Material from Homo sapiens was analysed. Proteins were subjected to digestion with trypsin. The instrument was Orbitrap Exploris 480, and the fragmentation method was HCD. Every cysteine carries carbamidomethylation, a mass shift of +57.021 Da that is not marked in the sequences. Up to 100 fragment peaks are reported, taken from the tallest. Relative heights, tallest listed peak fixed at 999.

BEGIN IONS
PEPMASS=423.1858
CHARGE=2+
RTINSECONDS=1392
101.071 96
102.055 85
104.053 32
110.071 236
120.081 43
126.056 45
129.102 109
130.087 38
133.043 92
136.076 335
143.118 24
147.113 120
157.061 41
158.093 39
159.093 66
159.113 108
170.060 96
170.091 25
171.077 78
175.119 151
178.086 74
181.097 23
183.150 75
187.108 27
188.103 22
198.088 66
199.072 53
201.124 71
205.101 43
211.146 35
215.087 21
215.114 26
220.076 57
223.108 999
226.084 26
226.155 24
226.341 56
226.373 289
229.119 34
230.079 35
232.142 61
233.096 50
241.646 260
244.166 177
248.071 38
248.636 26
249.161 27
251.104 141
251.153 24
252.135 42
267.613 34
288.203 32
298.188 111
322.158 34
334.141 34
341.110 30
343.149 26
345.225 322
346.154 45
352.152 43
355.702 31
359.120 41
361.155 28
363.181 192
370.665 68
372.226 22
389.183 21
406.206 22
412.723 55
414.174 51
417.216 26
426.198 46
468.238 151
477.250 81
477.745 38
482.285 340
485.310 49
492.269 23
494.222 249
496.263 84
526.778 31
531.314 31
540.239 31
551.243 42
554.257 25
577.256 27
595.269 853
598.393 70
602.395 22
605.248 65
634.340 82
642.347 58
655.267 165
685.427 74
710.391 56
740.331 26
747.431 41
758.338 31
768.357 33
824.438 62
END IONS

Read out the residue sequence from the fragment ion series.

Charge 2+ and m/z 423.1858 put the neutral mass of the precursor at 844.357 Da.

Reading the y ions from the C-terminus, with water plus a proton (19.018) as the start:
y1 175.119: +156.101 = R
y2 232.142: +57.023 = G
y3 363.181: +131.039 = M
y4 494.222: +131.041 = M
y5 595.269: +101.047 = T
y6 758.338: +163.069 = Y
Last y -> MH+ (whole peptide): 87.03 = S

Take a proton (1.007) as the start and read the b series from the N-terminus:
b2 251.104: +250.097 = a gap (could be S + Y, in either order)
b3 352.152: +101.048 = T

The peptide comes out as SYTMMGR, calculated mass 844.357 Da.

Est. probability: 0.99
Assignments: a2+ at 223.108, y5+ at 595.269, imm(Y) at 136.076, y4+ at 494.222, y3+ at 363.181, y1+ at 175.119, b2+ at 251.104, y6-H2O++ at 370.665, y2+ at 232.142, b2-H2O+ at 233.096, y3-NH3+ at 346.154, b3+ at 352.152, y1-NH3+ at 158.093, b3-H2O+ at 334.141, imm(M) at 104.053, y6+ at 758.338, y5-H2O+ at 577.256, y2-NH3+ at 215.114, y6-H2O+ at 740.331